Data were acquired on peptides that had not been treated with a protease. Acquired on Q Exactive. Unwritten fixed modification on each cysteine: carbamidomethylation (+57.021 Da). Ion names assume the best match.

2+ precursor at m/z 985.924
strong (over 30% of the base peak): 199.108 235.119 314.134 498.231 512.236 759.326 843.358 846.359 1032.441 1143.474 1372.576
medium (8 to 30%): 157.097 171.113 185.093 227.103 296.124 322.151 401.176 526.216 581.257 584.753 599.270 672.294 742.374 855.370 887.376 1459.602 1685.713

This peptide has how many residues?
A total of 19 residues.

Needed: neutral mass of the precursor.
1969.833 Da [(m/z − 1.00728) × 2].

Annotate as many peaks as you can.
internal-PS-28 (157.097); a2 (171.113); internal-PS (185.093); b2 (199.108); internal-PE (227.103); internal-PH (235.119); internal-SPE-18 (296.124); internal-SPE (314.134); internal-SPH (322.151); y4 (401.176); y5 (498.231); b5 (512.236); internal-PESPD (526.216); b6-18 (581.257); b6 (599.270); y7 (672.294); y8 (759.326); y16^2 (843.358); y9 (846.359); y10 (1032.441); y11-17 (1143.474); y13 (1372.576); y14 (1459.602); y16 (1685.713)

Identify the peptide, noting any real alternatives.
TPSPESPDQWSSSSPHSAS (99%)